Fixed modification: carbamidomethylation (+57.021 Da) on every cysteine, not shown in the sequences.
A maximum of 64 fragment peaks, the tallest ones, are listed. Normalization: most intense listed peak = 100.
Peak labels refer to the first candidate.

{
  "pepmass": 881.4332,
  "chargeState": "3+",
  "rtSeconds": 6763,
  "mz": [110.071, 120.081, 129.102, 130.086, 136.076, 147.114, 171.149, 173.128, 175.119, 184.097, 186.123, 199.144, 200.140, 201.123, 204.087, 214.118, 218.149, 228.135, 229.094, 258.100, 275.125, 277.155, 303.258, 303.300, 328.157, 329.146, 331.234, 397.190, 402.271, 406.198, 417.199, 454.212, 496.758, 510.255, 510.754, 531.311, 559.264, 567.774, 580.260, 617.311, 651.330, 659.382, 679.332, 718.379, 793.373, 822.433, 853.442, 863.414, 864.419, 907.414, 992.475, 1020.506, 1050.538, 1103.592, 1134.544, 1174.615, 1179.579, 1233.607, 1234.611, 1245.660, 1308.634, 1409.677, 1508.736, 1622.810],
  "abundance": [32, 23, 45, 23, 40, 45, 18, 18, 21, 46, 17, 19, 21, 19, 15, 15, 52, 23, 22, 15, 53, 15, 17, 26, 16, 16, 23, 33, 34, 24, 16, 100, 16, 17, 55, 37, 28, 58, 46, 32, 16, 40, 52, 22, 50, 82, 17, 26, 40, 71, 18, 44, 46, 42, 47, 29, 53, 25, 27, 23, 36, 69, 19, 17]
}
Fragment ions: 147.114 -> y1+ +K; 218.149 -> y2+ +A; 331.234 -> y3+ +L; 402.271 -> y4+ +A; 531.311 -> y5+ +E; 659.382 -> y6+ +Q; 822.433 -> y7+ +Y; 1050.538 -> y8+ +K(succ); 1179.579 -> y9+ +E; 1308.634 -> y10+ +E; 1409.677 -> y11+ +T; 1508.736 -> y12+ +V; 1622.810 -> y13+ +N; 275.125 -> b2+ +HH; 417.199 -> b4+ +AA; 580.260 -> b5+ +Y; 679.332 -> b6+ +V; 793.373 -> b7+ +N; 397.190 -> b7++; 907.414 -> b8+ +N; 454.212 -> b8++; 1020.506 -> b9+ +L; 510.754 -> b9++; 1134.544 -> b10+ +N; 567.774 -> b10++; 1233.607 -> b11+ +V; 617.311 -> b11++; 992.475 -> b16++; 129.102 -> y1-H2O+; 130.086 -> y1-NH3+; 200.140 -> y2-H2O+; 201.123 -> y2-NH3+; 328.157 -> b3-H2O+; 559.264 -> b10-NH3++; 186.123 -> int VN-CO; 214.118 -> int VN; 228.135 -> int NL; 229.094 -> int NN; 329.146 -> int QEA; 110.071 -> imm H; 136.076 -> imm Y; 1234.611 -> b11+ M+1
First choice: HHAAYVNNLNVTEEK(succ)YQEALAK
Certainty: 90%
Formula: C116H176N32O39
Share of listed intensity explained: 76%
Source protein: Superoxide dismutase [Mn], mitochondrial (SOD2, P04179)
Species: Homo sapiens
Measured neutral mass: 2641.278 Da
Residues whose order the peaks leave open: none

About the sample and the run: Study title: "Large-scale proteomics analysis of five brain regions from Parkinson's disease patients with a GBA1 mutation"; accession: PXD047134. The sample was taken from Homo sapiens. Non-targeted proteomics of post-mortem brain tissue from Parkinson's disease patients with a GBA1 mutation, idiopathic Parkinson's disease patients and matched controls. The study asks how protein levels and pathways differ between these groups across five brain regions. Sample details: material: brain tissue; clinical group: idiopathic Parkinson's disease. Cleaved with trypsin. Setup: Q Exactive HF, HCD.